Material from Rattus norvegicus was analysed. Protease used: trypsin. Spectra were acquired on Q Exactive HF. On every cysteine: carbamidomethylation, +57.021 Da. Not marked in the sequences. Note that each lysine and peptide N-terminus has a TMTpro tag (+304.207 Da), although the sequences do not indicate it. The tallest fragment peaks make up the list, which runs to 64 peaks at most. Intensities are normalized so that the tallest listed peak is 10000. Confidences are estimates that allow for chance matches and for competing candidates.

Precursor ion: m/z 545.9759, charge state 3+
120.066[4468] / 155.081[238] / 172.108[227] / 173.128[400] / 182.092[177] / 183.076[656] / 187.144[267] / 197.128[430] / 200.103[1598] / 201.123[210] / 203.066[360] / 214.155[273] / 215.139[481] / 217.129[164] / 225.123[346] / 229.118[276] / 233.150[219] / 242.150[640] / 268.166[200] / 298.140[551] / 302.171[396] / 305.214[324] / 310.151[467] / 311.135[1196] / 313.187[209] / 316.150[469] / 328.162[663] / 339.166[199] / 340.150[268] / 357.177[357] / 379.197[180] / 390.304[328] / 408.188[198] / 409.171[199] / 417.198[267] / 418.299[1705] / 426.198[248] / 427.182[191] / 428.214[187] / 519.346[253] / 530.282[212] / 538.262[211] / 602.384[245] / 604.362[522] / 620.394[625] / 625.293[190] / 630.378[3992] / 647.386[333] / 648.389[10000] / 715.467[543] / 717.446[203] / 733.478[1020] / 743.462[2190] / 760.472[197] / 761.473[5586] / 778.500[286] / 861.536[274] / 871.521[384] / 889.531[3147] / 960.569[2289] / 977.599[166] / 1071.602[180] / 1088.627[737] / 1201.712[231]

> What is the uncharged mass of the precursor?
Computed: 1634.906 Da. Method: (m/z − 1.00728) × 3.

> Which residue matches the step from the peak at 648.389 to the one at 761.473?
Spacing 113.084 -> leucine or isoleucine (L/I), residue mass 113.084.

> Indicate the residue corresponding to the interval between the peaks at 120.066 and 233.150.
The distance between the peaks is 113.084, which fits the residue mass of leucine or isoleucine (L/I), 113.084.

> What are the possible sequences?
LETIQAQLDSLT, confident, 99%

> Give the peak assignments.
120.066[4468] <y1> / 155.081[238] <unassigned> / 172.108[227] <internal QA-CO> / 173.128[400] <internal SL-CO> / 182.092[177] <unassigned> / 183.076[656] <unassigned> / 187.144[267] <unassigned> / 197.128[430] <unassigned> / 200.103[1598] <internal QA> / 201.123[210] <internal SL> / 203.066[360] <internal DS> / 214.155[273] <internal IQ-CO> / 215.139[481] <y2-H2O> / 217.129[164] <unassigned> / 225.123[346] <unassigned> / 229.118[276] <internal LD> / 233.150[219] <y2> / 242.150[640] <internal IQ> / 268.166[200] <unassigned> / 298.140[551] <internal LDS-H2O> / 302.171[396] <y3-H2O> / 305.214[324] <intact tag> / 310.151[467] <unassigned> / 311.135[1196] <unassigned> / 313.187[209] <internal IQA> / 316.150[469] <internal LDS> / 328.162[663] <internal QAQ> / 339.166[199] <unassigned> / 340.150[268] <unassigned> / 357.177[357] <internal QLD> / 379.197[180] <unassigned> / 390.304[328] <a1> / 408.188[198] <unassigned> / 409.171[199] <unassigned> / 417.198[267] <y4-H2O> / 418.299[1705] <b1> / 426.198[248] <unassigned> / 427.182[191] <unassigned> / 428.214[187] <internal AQLD> / 519.346[253] <a2> / 530.282[212] <y5-H2O> / 538.262[211] <unassigned> / 602.384[245] <unassigned> / 604.362[522] <unassigned> / 620.394[625] <a3> / 625.293[190] <unassigned> / 630.378[3992] <b3-H2O> / 647.386[333] <unassigned> / 648.389[10000] <b3> / 715.467[543] <unassigned> / 717.446[203] <unassigned> / 733.478[1020] <a4> / 743.462[2190] <b4-H2O> / 760.472[197] <unassigned> / 761.473[5586] <b4> / 778.500[286] <unassigned> / 861.536[274] <a5> / 871.521[384] <b5-H2O> / 889.531[3147] <b5> / 960.569[2289] <b6> / 977.599[166] <unassigned> / 1071.602[180] <b7-NH3> / 1088.627[737] <b7> / 1201.712[231] <b8>